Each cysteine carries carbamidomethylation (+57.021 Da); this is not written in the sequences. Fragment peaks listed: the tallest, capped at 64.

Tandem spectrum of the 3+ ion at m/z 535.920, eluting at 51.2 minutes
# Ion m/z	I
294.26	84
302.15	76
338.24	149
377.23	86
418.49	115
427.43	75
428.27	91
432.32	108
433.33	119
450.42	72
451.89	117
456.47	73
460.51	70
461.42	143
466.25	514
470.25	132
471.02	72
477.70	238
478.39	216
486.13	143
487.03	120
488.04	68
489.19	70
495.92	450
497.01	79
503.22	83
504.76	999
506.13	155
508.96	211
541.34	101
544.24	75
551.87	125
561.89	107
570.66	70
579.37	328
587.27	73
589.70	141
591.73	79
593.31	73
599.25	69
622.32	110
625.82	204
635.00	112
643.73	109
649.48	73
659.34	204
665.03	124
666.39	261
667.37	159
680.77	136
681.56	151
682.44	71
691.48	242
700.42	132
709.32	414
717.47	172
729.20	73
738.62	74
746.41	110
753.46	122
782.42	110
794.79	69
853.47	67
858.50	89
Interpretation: STMLAYDASSIQYR, probability 99%
Modifications: none
Formula: C69H108N18O24S
Calculated monoisotopic mass: 1604.7505 Da
Explained intensity: 29%
Precursor neutral mass: 1604.738 Da
Order not fixed by the main ion series: S1-T2, M3-L4, Y13-R14
Fragment ions: b3-H2O = 302.15, y2 = 338.24, y6^2 = 377.23, b8^2 = 427.43, b4 = 433.33, y3 = 466.25, y8^2 = 470.25, y9^2 = 551.87, y4 = 579.37, y10^2 = 587.27, b12^2 or y11-H2O^2 = 635.00, y5 = 666.39, y12^2 = 709.32, y6 = 753.46, b7 = 782.42, b8 = 853.47

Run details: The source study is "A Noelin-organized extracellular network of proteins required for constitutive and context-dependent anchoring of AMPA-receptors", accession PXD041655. Species in the dataset: Mus musculus and Rattus norvegicus. Conditions of this sample: method: Orbitrap Elite, nanoLC-MS/MS, CID top-10, positive; genotype: wild type; treatment: affinity purification with anti-GluA1-4 antibody mix. Peptides were produced with trypsin as the protease. Acquired with CID fragmentation. MS2 resolution: low (0.5 m/z tolerance).